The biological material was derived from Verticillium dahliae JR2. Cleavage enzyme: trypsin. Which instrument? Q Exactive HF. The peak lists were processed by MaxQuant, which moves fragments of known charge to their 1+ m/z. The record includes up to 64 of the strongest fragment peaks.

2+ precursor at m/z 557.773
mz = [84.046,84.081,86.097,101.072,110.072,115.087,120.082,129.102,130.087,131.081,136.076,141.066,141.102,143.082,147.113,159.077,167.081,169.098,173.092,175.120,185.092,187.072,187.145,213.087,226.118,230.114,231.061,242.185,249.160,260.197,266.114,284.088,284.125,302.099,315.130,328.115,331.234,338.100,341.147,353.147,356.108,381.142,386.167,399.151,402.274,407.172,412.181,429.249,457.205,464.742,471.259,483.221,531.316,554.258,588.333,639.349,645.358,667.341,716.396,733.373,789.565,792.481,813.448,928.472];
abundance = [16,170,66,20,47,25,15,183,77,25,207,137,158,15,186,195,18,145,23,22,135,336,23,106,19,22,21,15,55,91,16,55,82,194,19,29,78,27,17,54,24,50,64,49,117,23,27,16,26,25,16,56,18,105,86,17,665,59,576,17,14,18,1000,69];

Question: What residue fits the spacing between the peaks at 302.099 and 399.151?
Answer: The distance between the peaks is 97.052, which fits the residue mass of proline (P), 97.053.

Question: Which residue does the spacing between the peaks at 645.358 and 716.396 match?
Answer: Difference 71.038, in line with alanine (A) (residue mass 71.037).

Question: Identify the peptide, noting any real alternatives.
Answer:
1) ADDPAGGEAALK [99%]

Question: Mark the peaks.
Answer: 813.448 = y9 | 645.358 = y7 | 716.396 = y8 | 187.072 = b2 | 159.077 = a2 | 302.099 = b3 | 147.113 = y1 | 129.102 = y1-18 | 84.081 = immonium K-17 | 141.102 = int. PA-28 | 169.098 = int. PA | 185.092 = int. DP-28 | 402.274 = y4 | 213.087 = int. DP | 260.197 = y2 | 588.333 = y6 | 284.125 = int. DPA | 331.234 = y3 | 130.087 = y1-17 | 928.472 = y10 | 86.097 = immonium L/I | 483.221 = int. PAGGEA | 284.088 = b3-18 | 381.142 = b4-18 | 399.151 = b4 | 328.115 = int. DDP | 412.181 = int. PAGGE | 464.742 = y10^2 | 115.087 = int. AA-28 | 231.061 = int. DD | 226.118 = int. PAG | 315.130 = int. AGGE | 531.316 = y5 | 341.147 = int. DPAG | 84.046 = immonium E-18 | 143.082 = int. AA | 242.185 = y2-18